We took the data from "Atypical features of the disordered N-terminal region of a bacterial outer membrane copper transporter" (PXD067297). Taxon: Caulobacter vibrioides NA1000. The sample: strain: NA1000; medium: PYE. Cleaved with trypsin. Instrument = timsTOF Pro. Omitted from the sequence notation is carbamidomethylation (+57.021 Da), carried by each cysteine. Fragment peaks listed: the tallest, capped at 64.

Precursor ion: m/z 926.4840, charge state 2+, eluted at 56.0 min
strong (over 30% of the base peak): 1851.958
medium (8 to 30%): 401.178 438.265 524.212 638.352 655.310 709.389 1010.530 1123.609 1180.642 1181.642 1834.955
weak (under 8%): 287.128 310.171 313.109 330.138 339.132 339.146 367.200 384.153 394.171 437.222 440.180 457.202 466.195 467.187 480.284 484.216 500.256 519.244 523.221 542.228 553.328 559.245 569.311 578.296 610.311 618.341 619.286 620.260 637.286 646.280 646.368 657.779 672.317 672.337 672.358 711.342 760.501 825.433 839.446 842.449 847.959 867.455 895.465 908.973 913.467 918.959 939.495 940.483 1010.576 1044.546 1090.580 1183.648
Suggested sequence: GTAGNTGIGLAMVASALGYK (0.99)
Mods: none
Precursor mass error: -1.4 ppm
Explained intensity: 55%
Cleavages seen: 11 of 19
Species: Caulobacter vibrioides
Observed mass: 1850.953 Da
Residues the ladder does not order: G1-N5, T6-G7, M12-V13, S15-A16, Y19-K20
Fragment matches:
- y2+, 310.171
- y3+, 367.200
- b5-NH3+, 384.153
- b5+, 401.178
- y4+, 480.284
- b6-H2O+, 484.216
- b7-NH3+, 542.228
- b7+, 559.245
- y6+, 638.352
- b8-NH3+, 655.310
- b8+, 672.337
- y7+, 709.389
- b9-H2O+, 711.342
- b10+, 842.449
- b11-H2O+, 895.465
- b11+, 913.467
- y9+, 939.495
- y10+, 1010.530
- y11+, 1123.609
- y12+, 1180.642
- y12+ M+1, 1181.642
- prec+, 1851.958